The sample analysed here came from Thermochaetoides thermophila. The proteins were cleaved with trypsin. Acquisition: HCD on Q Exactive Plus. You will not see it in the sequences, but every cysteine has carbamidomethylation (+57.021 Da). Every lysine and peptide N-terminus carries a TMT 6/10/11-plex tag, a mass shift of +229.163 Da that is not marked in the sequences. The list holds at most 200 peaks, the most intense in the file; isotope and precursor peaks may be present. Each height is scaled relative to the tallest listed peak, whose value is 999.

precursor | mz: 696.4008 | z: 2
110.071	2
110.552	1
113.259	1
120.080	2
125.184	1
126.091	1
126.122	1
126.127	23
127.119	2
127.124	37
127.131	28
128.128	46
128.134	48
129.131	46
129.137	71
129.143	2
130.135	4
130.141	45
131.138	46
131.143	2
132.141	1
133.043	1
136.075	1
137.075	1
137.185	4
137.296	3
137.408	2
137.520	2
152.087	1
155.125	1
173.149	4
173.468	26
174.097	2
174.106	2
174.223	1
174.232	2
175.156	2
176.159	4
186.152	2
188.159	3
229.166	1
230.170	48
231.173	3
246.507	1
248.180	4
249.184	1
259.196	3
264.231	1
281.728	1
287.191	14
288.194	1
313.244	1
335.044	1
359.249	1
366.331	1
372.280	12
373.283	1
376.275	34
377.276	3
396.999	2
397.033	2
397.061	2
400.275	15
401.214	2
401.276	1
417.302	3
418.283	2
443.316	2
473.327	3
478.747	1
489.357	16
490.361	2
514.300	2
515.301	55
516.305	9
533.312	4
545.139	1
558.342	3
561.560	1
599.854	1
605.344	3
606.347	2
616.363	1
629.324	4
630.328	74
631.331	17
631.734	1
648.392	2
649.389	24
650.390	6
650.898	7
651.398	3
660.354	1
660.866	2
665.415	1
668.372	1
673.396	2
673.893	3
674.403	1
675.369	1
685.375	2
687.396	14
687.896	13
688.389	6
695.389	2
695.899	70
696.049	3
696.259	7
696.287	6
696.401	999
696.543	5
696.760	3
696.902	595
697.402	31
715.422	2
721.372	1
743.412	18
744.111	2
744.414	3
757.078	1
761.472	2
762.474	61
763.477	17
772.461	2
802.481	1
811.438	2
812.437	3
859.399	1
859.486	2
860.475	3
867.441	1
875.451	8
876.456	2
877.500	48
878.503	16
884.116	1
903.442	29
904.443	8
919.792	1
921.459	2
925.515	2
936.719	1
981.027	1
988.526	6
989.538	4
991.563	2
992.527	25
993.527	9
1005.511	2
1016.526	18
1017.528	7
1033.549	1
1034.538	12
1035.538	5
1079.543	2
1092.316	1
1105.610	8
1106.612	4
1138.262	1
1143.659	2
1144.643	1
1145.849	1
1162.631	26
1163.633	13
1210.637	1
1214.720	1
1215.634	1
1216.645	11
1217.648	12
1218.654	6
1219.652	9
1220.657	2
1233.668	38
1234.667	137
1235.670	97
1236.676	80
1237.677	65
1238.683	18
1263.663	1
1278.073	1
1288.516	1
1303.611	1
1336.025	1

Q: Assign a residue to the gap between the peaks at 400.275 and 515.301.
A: gap=115.026; residue=aspartate (D); residue mass=115.027

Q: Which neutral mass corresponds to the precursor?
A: M = (m/z − 1.00728) × 2 = 1390.787 Da.

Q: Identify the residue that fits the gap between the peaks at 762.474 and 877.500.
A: The two peaks differ by 115.026; this matches aspartate (D), residue mass 115.027.

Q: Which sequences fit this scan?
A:
* GIDDLCLK (0.99)

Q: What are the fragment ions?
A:
376.275: y1
489.357: y2
649.389: y3
762.474: y4
877.500: y5
992.527: y6
1105.610: y7
287.191: b1
400.275: b2
515.301: b3
630.328: b4
743.412: b5
903.442: b6
1016.526: b7
359.249: y1-NH3
859.486: y5-H2O
860.475: y5-NH3
259.196: a1
372.280: a2
715.422: a5
875.451: a6
988.526: a7
687.396: parent-H2O^2+
696.401: parent^2+
133.043: immonium C(cam)
230.170: whole tag
126.122: reporter
126.127: reporter
127.119: reporter
127.124: reporter
127.131: reporter
128.128: reporter
128.134: reporter
129.131: reporter
129.137: reporter
129.143: reporter
130.135: reporter
130.141: reporter
131.138: reporter
131.143: reporter
132.141: reporter 13C
231.173: whole tag 13C
288.194: b1 13C
373.283: a2 13C
377.276: y1 13C
401.276: b2 13C
490.361: y2 13C
516.305: b3 13C
631.331: b4 13C
650.390: y3 13C
651.398: y3 13C2
687.896: parent-H2O^2+ 13C
696.902: parent^2+ 13C
697.402: parent^2+ 13C2
744.414: b5 13C
763.477: y4 13C
876.456: a6 13C
878.503: y5 13C
904.443: b6 13C
989.538: a7 13C
993.527: y6 13C
1017.528: b7 13C
1106.612: y7 13C

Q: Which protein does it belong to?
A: T-complex protein 1 subunit alpha (CTHT_0036130, G0S7A2, Chaetomium thermophilum), residues 299 to 306.